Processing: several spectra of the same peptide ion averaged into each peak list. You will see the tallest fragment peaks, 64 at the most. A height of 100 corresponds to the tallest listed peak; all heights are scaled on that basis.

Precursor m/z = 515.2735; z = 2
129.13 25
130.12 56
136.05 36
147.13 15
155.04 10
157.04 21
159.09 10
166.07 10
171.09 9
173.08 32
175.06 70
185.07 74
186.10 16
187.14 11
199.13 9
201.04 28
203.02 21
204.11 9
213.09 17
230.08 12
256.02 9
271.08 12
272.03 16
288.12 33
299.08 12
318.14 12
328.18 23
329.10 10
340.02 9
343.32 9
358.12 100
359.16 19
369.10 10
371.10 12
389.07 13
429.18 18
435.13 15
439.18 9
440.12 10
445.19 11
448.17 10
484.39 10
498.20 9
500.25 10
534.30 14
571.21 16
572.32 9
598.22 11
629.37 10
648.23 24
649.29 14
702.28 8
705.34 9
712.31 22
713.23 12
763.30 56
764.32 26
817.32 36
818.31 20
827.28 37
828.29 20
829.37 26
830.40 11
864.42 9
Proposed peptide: IVDMAAAPGGK - 99%
Modified residues: none
Explained intensity: 28%
Bond coverage: 8 of 10
Annotated peaks: 358.12 = y4; 185.07 = a2; 817.32 = y9; 328.18 = b3; 818.31 = y9 iso1; 359.16 = y4 iso1; 429.18 = y5; 213.09 = b2; 571.21 = y7; 147.13 = y1; 500.25 = y6; 204.11 = y2; 702.28 = y8

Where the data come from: Sample: Zea mays. Acquired with HCD fragmentation. Expect fragment mass errors of up to 0.5 m/z.